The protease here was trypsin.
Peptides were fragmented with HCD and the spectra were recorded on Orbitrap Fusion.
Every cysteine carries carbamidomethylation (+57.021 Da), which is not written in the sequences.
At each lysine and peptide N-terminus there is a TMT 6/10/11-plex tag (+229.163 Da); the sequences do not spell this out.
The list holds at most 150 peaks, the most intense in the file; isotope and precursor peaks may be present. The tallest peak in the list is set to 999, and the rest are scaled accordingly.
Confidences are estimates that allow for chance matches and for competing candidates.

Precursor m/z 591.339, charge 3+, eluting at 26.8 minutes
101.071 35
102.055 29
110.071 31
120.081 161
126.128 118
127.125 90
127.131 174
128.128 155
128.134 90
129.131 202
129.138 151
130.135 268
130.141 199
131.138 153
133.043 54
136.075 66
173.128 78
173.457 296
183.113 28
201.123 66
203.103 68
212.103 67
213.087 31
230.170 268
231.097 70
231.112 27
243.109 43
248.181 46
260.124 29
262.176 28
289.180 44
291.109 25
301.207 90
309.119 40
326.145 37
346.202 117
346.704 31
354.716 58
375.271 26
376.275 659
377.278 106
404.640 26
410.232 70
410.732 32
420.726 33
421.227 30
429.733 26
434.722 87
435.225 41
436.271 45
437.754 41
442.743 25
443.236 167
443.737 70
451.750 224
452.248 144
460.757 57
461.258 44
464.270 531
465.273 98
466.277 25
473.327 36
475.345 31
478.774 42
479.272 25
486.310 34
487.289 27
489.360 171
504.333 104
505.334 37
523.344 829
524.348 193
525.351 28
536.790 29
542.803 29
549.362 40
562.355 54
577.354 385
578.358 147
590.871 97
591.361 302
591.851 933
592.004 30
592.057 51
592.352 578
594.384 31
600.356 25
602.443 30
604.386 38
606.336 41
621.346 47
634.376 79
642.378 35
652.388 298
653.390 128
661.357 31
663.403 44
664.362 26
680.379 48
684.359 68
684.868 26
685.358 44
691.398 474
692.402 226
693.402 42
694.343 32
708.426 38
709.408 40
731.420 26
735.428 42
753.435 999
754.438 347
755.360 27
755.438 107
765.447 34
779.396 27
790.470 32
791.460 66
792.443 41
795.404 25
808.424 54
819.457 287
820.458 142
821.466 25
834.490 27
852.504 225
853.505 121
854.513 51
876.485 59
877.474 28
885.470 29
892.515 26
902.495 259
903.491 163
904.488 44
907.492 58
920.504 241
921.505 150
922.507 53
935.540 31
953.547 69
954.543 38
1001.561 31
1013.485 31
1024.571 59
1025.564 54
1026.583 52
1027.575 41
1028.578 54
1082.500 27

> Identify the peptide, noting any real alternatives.
AYLNQTVTEFK
Reliability: near certain, 99%

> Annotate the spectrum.
101.071 = imm Q | 102.055 = imm E | 120.081 = imm F | 126.128 = tag reporter | 127.125 = tag reporter | 127.131 = tag reporter | 128.128 = tag reporter | 128.134 = tag reporter | 129.131 = tag reporter | 129.138 = tag reporter | 130.135 = tag reporter | 130.141 = tag reporter | 131.138 = tag reporter | 136.075 = imm Y | 173.128 = TV-CO internal | 183.113 = TV-H2O internal | 201.123 = TV internal | 203.103 = TE-CO internal | 213.087 = TE-H2O internal | 230.170 = intact tag | 231.097 = TE internal | 243.109 = NQ internal | 262.176 = y2²⁺ | 301.207 = b1 | 376.275 = y1 | 377.278 = y1 13C | 436.271 = a2 | 464.270 = b2 | 465.273 = b2 13C | 466.277 = b2 13C2 | 505.334 = y2-H2O | 523.344 = y2 | 524.348 = y2 13C | 525.351 = y2 13C2 | 549.362 = a3 | 577.354 = b3 | 578.358 = b3 13C | 634.376 = y3-H2O | 652.388 = y3 | 653.390 = y3 13C | 663.403 = a4 | 691.398 = b4 | 692.402 = b4 13C | 693.402 = b4 13C2 | 735.428 = y4-H2O | 753.435 = y4 | 754.438 = y4 13C | 755.438 = y4 13C2 | 791.460 = a5 | 819.457 = b5 | 820.458 = b5 13C | 821.466 = b5 13C2 | 834.490 = y5-H2O | 852.504 = y5 | 853.505 = y5 13C | 854.513 = y5 13C2 | 902.495 = b6-H2O | 903.491 = b6-H2O 13C | 904.488 = b6-H2O 13C2 | 920.504 = b6 | 921.505 = b6 13C | 922.507 = b6 13C2 | 935.540 = y6-H2O | 953.547 = y6 | 954.543 = y6 13C | 1001.561 = b7-H2O
Probable second peptide in the scan: YGSFFCDCGAK, charge 3, m/z 590.62; its peaks: 504.333 = y3 | 664.362 = y4 | 684.359 = b4 | 779.396 = y5